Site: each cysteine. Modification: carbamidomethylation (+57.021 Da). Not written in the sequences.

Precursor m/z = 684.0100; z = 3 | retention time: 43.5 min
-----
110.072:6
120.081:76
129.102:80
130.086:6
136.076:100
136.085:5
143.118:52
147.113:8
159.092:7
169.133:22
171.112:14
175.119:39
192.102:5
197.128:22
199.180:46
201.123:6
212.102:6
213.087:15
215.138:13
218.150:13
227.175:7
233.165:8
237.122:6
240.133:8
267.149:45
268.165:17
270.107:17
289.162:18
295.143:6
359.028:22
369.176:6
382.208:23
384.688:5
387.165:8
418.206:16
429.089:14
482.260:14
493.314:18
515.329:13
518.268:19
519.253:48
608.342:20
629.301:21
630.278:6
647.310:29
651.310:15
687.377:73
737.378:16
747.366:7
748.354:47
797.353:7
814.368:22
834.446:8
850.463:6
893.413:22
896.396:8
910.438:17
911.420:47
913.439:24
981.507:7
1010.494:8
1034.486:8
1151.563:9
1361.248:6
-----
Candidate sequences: {"LLPVANPDGYVYTQTQ(deam)NR": "85%", "LLPVANPDGYVYTQTQN(deam)R": "10%"}
Formula: C91H140N24O30
Monoisotopic mass: 2049.0167 Da
Matched intensity: 41%
Backbone bonds with an ion: 10 of 17
From protein: Carboxypeptidase A4 (CPA4, Q9UI42)
Organism: Homo sapiens
Observed mass: 2049.008 Da
Peak assignments for the first candidate:
-----
110.072:6 [?]
120.081:76 [?]
129.102:80 [?]
130.086:6 [?]
136.076:100 [immonium Y]
136.085:5 [?]
143.118:52 [?]
147.113:8 [?]
159.092:7 [?]
169.133:22 [?]
171.112:14 [?]
175.119:39 [y1]
192.102:5 [?]
197.128:22 [?]
199.180:46 [a2]
201.123:6 [?]
212.102:6 [?]
213.087:15 [?]
215.138:13 [?]
218.150:13 [?]
227.175:7 [b2]
233.165:8 [?]
237.122:6 [?]
240.133:8 [?]
267.149:45 [?]
268.165:17 [int(PVA)]
270.107:17 [int(PDG)]
289.162:18 [y2]
295.143:6 [?]
359.028:22 [?]
369.176:6 [?]
382.208:23 [int(PVAN)]
384.688:5 [?]
387.165:8 [?]
418.206:16 [y3]
429.089:14 [?]
482.260:14 [?]
493.314:18 [?]
515.329:13 [?]
518.268:19 [?]
519.253:48 [y4]
608.342:20 [?]
629.301:21 [y5-H2O]
630.278:6 [y5-NH3]
647.310:29 [y5]
651.310:15 [?]
687.377:73 [?]
737.378:16 [?]
747.366:7 [?]
748.354:47 [y6]
797.353:7 [?]
814.368:22 [y14 2+]
834.446:8 [?]
850.463:6 [?]
893.413:22 [y7-H2O]
896.396:8 [?]
910.438:17 [?]
911.420:47 [y7]
913.439:24 [?]
981.507:7 [?]
1010.494:8 [y8]
1034.486:8 [?]
1151.563:9 [?]
1361.248:6 [?]
-----

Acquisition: Species: Homo sapiens. Fragmentation | HCD.